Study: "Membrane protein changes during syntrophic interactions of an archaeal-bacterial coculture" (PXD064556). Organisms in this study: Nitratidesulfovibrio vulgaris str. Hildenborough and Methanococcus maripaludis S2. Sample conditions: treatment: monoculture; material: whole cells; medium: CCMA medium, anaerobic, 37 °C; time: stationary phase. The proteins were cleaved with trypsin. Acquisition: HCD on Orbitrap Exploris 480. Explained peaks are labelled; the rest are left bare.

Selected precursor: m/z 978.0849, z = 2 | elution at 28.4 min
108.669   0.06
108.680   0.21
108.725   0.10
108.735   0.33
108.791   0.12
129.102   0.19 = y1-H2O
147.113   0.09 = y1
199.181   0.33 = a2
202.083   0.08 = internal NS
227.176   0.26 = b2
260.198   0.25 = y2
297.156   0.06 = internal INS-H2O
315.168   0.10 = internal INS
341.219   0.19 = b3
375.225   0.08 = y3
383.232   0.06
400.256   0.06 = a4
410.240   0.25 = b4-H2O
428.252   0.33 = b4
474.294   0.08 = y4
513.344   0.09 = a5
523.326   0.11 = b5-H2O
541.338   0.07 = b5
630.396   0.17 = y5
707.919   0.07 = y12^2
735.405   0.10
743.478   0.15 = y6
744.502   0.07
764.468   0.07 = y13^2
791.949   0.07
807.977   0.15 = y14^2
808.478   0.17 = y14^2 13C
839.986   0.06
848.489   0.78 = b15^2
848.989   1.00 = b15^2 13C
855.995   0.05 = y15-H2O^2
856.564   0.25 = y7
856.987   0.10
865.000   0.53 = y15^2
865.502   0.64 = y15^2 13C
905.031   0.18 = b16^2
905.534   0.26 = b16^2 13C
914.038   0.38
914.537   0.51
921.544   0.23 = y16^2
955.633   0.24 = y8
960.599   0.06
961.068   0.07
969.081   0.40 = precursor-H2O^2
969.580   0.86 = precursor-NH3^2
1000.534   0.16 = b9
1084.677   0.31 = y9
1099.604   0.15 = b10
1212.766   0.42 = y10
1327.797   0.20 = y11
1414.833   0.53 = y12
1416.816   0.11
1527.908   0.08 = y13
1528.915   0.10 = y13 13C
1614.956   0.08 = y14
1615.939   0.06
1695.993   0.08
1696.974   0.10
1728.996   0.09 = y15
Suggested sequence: IINSLSDKEVILRVDLK - confident, 99%
Modified residues: none; Monoisotopic mass: 1954.1463 Da; Precursor error: +4.6 ppm; Matched intensity: 80%; Cleavages seen: 16 of 16; Neutral mass: 1954.155 Da; Stretches of unproven order: none